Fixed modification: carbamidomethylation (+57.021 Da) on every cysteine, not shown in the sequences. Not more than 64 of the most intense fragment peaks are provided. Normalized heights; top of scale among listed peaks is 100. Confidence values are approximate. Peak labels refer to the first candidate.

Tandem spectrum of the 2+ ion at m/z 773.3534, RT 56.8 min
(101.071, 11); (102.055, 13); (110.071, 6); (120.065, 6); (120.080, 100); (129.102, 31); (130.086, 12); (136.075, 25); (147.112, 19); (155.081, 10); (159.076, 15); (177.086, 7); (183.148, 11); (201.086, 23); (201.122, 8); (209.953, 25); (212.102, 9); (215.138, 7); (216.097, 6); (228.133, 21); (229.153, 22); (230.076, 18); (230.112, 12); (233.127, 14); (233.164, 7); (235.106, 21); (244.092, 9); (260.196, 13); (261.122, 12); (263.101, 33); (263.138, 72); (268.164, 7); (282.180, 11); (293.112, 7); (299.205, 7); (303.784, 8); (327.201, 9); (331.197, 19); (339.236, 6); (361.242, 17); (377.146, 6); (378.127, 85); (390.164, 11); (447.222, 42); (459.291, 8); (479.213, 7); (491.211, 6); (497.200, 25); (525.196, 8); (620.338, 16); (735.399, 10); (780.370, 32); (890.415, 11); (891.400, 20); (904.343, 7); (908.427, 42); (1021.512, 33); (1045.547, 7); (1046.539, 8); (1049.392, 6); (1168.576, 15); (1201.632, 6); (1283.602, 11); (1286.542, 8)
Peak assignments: [(101.07, "Imm-Q"), (120.08, "Imm-F"), (129.10, "y(1)-H2O"), (130.09, "y(1)-NH3"), (147.11, "y(1)"), (201.12, "internal VT"), (215.14, "internal TL"), (235.11, "a(2)"), (260.20, "y(2)"), (263.10, "b(2)"), (361.24, "y(3)"), (378.13, "b(3)"), (491.21, "internal DDFI"), (497.20, "a(4)"), (525.20, "b(4)"), (620.34, "y(5)"), (780.37, "y(6)"), (890.42, "y(7)-H2O"), (891.40, "y(7)-NH3"), (908.43, "y(7)"), (1021.51, "y(8)"), (1168.58, "y(9)"), (1283.60, "y(10)")]
Best hit: FDDFIQCCVTLK (confident, 99%)
Calculated mass: 1544.7003 Da; Precursor error: -5.2 ppm; Matched intensity: 51%; Cleavages seen: 9 of 11; Observed mass: 1544.692 Da

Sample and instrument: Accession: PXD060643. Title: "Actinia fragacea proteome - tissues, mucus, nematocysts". In terms of species, the sample is from Actinia fragacea. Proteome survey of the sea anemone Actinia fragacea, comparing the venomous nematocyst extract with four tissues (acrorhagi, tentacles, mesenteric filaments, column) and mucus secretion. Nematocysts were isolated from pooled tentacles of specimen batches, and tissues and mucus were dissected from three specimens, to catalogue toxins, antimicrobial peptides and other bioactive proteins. Sample details: extract: SDT buffer protein extract, trypsin digest. Digestion: trypsin. Tandem mass spectra were obtained on Q Exactive HF by means of HCD fragmentation.